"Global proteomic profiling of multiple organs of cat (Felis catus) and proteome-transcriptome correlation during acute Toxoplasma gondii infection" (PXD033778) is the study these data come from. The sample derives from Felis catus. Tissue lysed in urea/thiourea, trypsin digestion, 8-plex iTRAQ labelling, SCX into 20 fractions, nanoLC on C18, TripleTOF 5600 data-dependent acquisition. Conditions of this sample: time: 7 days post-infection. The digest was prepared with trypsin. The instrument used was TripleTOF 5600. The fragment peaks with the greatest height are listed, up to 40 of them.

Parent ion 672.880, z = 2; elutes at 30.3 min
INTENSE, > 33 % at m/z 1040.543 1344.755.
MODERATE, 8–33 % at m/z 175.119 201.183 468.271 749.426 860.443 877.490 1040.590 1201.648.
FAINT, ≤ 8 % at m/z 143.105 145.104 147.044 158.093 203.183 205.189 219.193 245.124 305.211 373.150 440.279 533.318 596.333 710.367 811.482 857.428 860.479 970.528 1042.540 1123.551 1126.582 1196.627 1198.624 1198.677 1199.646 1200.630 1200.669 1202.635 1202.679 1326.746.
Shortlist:
1) (+304.21)-YQGGFLISR 99%
Formula: C55[13C]7H97N16[15N]O16
Theoretical neutral mass: 1343.7504 Da
Matched intensity: 46%
Backbone bonds with an ion: 5 of 8
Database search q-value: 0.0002
Taxon: Felis catus
Measured neutral mass: 1343.745 Da
Stretches of unproven order: F5-L6, I7-S8
Fragment annotation:
1344.755  parent
877.490  y8
468.271  b1
175.119  y1
749.426  y7
970.528  b6
305.211  intact tag
710.367  b4
245.124  y2-NH3
440.279  a1
158.093  y1-NH3
596.333  b2